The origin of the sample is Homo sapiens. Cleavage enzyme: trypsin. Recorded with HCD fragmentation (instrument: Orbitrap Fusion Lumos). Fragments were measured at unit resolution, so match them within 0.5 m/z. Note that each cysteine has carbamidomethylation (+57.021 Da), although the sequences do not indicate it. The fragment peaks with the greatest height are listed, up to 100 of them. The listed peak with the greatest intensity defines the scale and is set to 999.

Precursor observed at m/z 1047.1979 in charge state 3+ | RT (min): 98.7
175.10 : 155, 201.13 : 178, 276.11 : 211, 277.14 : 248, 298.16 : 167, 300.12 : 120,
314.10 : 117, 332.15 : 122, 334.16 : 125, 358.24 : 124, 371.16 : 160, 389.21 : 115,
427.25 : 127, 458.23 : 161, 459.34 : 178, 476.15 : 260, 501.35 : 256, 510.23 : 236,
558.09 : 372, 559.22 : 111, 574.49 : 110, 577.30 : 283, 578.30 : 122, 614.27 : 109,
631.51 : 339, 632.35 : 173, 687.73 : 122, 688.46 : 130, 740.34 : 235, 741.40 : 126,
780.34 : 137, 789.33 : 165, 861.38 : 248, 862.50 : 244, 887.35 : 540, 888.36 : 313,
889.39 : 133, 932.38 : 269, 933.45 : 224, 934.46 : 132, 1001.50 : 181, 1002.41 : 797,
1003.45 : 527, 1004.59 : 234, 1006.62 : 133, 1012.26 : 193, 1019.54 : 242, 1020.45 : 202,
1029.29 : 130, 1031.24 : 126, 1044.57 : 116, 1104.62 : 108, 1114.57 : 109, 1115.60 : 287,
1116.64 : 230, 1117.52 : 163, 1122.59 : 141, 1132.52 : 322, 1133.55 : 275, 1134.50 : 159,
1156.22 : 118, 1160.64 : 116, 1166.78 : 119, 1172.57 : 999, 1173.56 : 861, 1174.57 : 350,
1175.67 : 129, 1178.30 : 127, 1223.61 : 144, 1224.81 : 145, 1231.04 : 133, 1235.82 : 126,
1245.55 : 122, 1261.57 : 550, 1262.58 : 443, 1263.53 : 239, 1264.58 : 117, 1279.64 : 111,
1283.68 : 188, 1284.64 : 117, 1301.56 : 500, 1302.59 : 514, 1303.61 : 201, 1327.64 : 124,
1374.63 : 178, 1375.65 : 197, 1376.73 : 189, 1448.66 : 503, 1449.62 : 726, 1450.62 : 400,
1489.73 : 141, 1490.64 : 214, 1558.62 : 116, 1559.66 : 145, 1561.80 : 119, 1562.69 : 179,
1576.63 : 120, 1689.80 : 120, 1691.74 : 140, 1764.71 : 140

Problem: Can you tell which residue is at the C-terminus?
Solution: R, arginine.

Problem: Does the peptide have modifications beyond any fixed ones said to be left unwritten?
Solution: No modification to report.

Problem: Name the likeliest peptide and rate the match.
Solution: RTLSSSTQASIEIDSLYEGVDFYTSITR
Probability: 90%

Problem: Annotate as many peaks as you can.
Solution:
y(1)	175.10
y(2)	276.11
y(3)	389.21
y(4)	476.15
y(5)	577.30
y(6)	740.34
y(7)	887.35
y(8)	1002.41
y(12)	1450.62
y(19)++	1104.62
b(4)	458.23
b(8)	861.38
b(9)	932.38
b(10)	1019.54
b(10)++	510.23
b(11)	1132.52
b(12)	1261.57
b(12)++	631.51
b(13)	1374.63
b(13)++	687.73
b(14)	1489.73
b(15)	1576.63
b(15)++	789.33
b(16)	1689.80
b(6)-H2O	614.27
b(10)-H2O	1001.50
b(11)-H2O	1114.57
b(3) or y(3)-H2O	371.16
y(5) isotope	578.30
y(6) isotope	741.40
y(7) isotope	888.36
y(8) isotope	1003.45
b(11) isotope	1133.55
b(12) isotope	1262.58

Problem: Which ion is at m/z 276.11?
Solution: The annotation at m/z 276.11 is y(2), which stands for the last 2 residues (TR), charge 1+.

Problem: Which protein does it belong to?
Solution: Heat shock-related 70 kDa protein 2 (HSPA2, P54652), residues 275 to 302.

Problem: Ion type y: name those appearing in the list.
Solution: y1, y2, y3, y4, y5, y6, y7, y8, y12 and y19.